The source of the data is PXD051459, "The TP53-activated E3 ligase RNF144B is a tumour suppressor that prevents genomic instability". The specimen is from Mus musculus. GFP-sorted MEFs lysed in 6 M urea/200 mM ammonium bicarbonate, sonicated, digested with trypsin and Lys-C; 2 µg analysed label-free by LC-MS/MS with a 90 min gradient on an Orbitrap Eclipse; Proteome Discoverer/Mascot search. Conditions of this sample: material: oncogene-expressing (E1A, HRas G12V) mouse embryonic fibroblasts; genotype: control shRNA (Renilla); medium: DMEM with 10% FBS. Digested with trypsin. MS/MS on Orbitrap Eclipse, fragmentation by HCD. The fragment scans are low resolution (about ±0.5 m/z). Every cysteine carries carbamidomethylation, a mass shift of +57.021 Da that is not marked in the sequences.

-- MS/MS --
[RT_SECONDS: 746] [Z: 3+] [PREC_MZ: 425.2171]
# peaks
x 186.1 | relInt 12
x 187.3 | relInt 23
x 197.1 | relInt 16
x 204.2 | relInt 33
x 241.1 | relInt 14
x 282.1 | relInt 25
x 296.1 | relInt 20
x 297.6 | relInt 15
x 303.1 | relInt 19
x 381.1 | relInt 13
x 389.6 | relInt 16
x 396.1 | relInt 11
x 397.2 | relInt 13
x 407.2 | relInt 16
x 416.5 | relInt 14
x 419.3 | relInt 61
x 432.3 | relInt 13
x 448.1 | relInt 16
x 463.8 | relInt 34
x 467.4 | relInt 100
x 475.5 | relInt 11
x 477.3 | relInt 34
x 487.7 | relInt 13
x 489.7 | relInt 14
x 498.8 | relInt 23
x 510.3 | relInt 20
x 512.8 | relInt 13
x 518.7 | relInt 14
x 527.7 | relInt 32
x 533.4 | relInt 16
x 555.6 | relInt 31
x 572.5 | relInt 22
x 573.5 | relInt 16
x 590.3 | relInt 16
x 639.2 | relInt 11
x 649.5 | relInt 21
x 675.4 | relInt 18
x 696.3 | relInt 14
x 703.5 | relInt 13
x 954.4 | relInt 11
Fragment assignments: y2 = 204.2 | y3 = 303.1 | y4 = 432.3 | y2-H2O = 186.1 | b3-NH3 = 381.1 | b4-NH3 = 510.3 | b8-H2O²⁺ = 477.3 | prec-H2O³⁺ = 419.3
Putative IDs:
1. QLREEGEEVGK, probability 99%
Modified residues: none
Elemental formula: C52H88N16O21
Monoisotopic mass: 1272.6310 Da
Precursor error: -1.2 ppm
Explained intensity: 24%
Backbone bonds with an ion: 3 of 10
Protein: Coiled-coil domain-containing protein 12 (Ccdc12, Q8R344)
Protein's organism: Mus musculus